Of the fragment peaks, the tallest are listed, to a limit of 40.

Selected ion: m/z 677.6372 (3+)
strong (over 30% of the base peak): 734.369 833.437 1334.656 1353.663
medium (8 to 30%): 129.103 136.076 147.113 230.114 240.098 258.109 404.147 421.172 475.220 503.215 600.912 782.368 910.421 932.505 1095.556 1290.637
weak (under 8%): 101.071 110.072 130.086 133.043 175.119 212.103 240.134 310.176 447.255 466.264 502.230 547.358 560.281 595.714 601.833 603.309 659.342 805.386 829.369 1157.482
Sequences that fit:
#1 EKVDSESVSC(cam)GANSDGVYK (0.90)
PTMs: carbamidomethylation on C10; Molecular formula: C82H131N23O35S; Theoretical neutral mass: 2029.8899 Da; Precursor error: -0.0 ppm; Backbone bonds with an ion: 6 of 18; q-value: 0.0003; Taxon: Trypanosoma brucei
Peak assignments: imm. Y 136.076, y(1)-18 129.103, y(9) 910.421, y(7) 782.368, y(1) 147.113, y(2) 310.176, b(2)-18 240.134, y(11) 1157.482, y(4) 466.264, y(1)-17 130.086, imm. C(cam) 133.043

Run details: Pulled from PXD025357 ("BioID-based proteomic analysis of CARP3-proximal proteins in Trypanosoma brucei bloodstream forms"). Species: Trypanosoma brucei. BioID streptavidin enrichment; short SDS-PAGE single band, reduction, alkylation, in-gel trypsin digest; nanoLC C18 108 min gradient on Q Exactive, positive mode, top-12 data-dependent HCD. Protein digestion was performed with trypsin. For these measurements the instrument was Q Exactive. Peaks come from MaxQuant's processed lists, in which most multiply charged fragments are given as 1+.